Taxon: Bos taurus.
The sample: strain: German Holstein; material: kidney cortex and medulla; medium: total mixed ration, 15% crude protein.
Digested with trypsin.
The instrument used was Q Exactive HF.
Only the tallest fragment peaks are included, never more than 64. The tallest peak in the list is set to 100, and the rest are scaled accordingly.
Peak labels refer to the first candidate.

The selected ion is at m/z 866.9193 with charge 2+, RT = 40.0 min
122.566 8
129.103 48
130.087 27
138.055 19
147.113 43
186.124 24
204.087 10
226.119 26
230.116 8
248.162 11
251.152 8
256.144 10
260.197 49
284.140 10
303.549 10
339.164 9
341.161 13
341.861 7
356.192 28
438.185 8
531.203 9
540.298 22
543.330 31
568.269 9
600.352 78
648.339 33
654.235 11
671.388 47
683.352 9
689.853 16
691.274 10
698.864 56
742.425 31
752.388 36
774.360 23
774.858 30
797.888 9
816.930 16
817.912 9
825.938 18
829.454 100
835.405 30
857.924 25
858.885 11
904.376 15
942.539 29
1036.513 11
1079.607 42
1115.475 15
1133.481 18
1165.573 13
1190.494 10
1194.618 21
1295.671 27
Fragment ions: y1 = 147.113, y2 = 260.197, y4 = 543.330, y5 = 600.352, y6 = 671.388, y7 = 742.425, y8 = 829.454, y9 = 942.539, y10 = 1079.607, y10²⁺ = 540.298, y11 = 1194.618, y12 = 1295.671, y12²⁺ = 648.339, y13²⁺ = 698.864, y14²⁺ = 774.360, b2 = 186.124, b6 = 654.235, b8 = 904.376, b11 = 1133.481, b12 = 1190.494, y1-H2O = 129.103, y1-NH3 = 130.087, y13-H2O²⁺ = 689.853, b11-H2O = 1115.475, precursor-H2O²⁺ = 857.924, int. AGP = 226.119, int. PW-CO = 256.144, int. PW = 284.140, int. GPW = 341.161, y14²⁺ M+1 = 774.858
Proposed peptides: {"GKC[Trioxidation]TTDHISAAGPWLK": 0.90}
PTMs: trioxidation on C3
Elemental formula: C74H117N21O25S
Share of listed intensity explained: 75%
Protein match: Aconitate hydratase, mitochondrial (ACO2, P20004)
Protein's organism: Bos taurus
Measured neutral mass: 1731.824 Da
Stretches of unproven order: G1-K2, P13-W14